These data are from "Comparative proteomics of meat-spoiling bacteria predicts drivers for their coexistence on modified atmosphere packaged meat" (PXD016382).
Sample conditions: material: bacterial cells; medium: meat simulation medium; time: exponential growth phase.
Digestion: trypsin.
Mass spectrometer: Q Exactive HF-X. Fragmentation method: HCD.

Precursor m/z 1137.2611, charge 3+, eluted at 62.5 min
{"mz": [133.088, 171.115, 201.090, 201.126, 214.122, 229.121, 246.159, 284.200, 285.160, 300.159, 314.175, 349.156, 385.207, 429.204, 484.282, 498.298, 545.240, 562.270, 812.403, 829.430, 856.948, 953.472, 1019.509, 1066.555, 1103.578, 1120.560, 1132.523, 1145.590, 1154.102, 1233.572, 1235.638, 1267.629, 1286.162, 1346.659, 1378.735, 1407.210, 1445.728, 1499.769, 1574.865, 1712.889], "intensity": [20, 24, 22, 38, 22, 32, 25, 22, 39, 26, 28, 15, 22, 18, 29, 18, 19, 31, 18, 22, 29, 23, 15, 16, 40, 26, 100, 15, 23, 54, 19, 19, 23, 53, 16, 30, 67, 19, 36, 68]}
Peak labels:
| m/z | ion |
|---|---|
| 1103.58 | b10 |
| 1574.87 | y15 |
| 1407.21 | y25 2+ |
| 484.28 | b5 |
| 314.18 | internal-ALE |
| 171.12 | b2 |
| 1154.10 | y21 2+ |
| 1286.16 | y23 2+ |
| 953.47 | y8 |
| 284.20 | b3 |
| 1235.64 | y22 2+ |
| 1066.56 | y9 |
| 1378.74 | y13 |
| 1145.59 | y21-NH3 2+ |
Possible peptides:
1. VALEALNQTYTPYSHFPVGAALLTDNDTIFK - 90%
PTMs: none
Elemental formula: C157H237N37O48
Monoisotopic mass: 3408.7242 Da
Bond coverage: 11 of 30
From protein: Cytidine deaminase (C122C_0946, A0A9Q3XVM9)
Residues: 20-50
Precursor neutral mass: 3408.761 Da
Order not shown by the fragments: V1-A2, E4-A5, N7-Q8, T11-F16, P17-V18, G19-L22, T24-K31